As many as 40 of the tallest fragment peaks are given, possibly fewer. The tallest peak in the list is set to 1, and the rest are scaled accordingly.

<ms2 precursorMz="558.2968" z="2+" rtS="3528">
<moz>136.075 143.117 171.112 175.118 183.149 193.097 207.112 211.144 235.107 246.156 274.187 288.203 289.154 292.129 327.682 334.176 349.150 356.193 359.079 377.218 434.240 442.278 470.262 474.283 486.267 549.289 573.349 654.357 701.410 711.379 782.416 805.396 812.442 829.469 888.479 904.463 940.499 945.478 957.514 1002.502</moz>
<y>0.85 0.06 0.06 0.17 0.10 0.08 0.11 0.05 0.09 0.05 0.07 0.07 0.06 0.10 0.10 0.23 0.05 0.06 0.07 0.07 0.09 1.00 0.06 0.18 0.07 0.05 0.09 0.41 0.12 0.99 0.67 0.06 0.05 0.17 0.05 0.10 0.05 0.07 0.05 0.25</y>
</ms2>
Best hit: LGYAGPDPVAR (99%)
Modifications: none
Monoisotopic mass: 1114.5771 Da
Error: +1.7 ppm
Backbone bonds with an ion: 8 of 10
Protein's organism: Mycobacterium tuberculosis
Order not fixed by the main ion series: P6-D7, P8-V9
Ions assigned:
| m/z | ion |
|---|---|
| 442.278 | y4 |
| 711.379 | y7 |
| 136.075 | Y immonium |
| 782.416 | y8 |
| 654.357 | y6 |
| 1002.502 | y10 |
| 334.176 | b3 |
| 175.118 | y1 |
| 207.112 | internal-YA-CO |
| 292.129 | internal-GYA |
| 327.682 | y6++ |
| 235.107 | internal-YA |
| 945.478 | y9 |
| 143.117 | a2 |
| 171.112 | b2 |
| 356.193 | y7++ |
| 246.156 | y2 |
| 549.289 | precursor-H2O++ |
| 349.150 | internal-GYAG |
Looks chimeric with: ASQQQVWLR (2+), giving y2 288.203, y3 474.283, y4 573.349, y5 701.410, y6 829.469

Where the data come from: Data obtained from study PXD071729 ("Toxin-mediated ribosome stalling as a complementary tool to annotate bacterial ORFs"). The biological source of the sample is Mycobacterium tuberculosis H37Rv. Digest: trypsin. What were the spectra measured on? Orbitrap Eclipse.